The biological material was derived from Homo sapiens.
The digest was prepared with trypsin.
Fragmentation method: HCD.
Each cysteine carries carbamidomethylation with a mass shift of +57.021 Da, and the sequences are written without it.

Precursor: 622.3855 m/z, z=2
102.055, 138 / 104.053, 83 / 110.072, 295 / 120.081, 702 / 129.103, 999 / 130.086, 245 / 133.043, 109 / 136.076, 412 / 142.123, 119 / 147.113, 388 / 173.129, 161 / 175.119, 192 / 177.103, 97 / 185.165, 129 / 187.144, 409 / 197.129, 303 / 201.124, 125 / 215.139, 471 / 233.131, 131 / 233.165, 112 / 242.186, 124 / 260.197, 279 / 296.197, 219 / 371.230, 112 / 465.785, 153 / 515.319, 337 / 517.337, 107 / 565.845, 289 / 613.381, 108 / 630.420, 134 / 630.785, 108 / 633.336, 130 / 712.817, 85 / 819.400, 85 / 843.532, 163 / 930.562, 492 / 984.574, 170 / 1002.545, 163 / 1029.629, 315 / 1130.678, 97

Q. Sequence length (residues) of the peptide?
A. Residues: 11.

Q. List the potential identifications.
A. LTVSNVLKEIK
Posterior probability: 99%

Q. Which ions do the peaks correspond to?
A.
y1 147.113
y2 260.197
y4 517.337
y5 630.420
y7 843.532
y8 930.562
y8 2+ 465.785
y9 1029.629
y9 2+ 515.319
y10 1130.678
y10 2+ 565.845
b2 215.139
b9 984.574
y1-H2O 129.103
y1-NH3 130.086
y2-H2O 242.186
y3-H2O 371.230
b2-H2O 197.129
b3-H2O 296.197
a2 187.144
prec-H2O 2+ 613.381
int TV-CO 173.129
int TV 201.124
immonium E 102.055

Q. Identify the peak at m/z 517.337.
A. It is y4 at m/z 517.337: the last 4 residues (KEIK), charge 1+.

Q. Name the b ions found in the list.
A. b2 and b9.